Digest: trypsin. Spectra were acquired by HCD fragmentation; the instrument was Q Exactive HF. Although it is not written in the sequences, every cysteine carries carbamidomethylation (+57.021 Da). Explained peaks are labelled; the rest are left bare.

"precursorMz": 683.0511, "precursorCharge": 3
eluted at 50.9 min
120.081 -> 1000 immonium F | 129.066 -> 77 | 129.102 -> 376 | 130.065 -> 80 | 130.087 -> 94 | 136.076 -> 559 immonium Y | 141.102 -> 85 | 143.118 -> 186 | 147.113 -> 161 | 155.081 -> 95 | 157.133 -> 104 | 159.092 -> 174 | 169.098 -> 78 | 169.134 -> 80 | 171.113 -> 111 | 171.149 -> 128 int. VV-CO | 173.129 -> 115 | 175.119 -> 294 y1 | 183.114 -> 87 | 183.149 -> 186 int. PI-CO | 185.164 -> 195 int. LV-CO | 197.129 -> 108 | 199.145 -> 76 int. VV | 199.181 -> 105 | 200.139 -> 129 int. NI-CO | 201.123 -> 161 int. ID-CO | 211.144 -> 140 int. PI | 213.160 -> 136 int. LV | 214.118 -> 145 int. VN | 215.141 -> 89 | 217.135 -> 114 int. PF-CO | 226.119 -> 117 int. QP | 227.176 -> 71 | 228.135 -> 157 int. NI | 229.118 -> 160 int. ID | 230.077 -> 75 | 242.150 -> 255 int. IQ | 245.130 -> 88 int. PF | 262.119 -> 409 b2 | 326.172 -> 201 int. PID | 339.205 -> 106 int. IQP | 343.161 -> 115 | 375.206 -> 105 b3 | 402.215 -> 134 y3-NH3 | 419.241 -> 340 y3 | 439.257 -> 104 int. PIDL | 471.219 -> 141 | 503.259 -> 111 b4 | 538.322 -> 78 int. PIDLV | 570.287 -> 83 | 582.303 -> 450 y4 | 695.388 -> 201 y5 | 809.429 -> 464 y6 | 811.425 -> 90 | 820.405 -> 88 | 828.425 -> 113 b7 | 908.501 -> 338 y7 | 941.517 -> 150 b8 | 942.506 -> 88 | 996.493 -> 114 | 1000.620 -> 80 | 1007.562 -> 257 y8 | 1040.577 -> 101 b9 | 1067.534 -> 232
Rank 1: FNIQPIDLVVVNLYPFR 99%
PTMs: none | Theoretical neutral mass: 2046.1302 Da | Bonds covered: 12 of 16 | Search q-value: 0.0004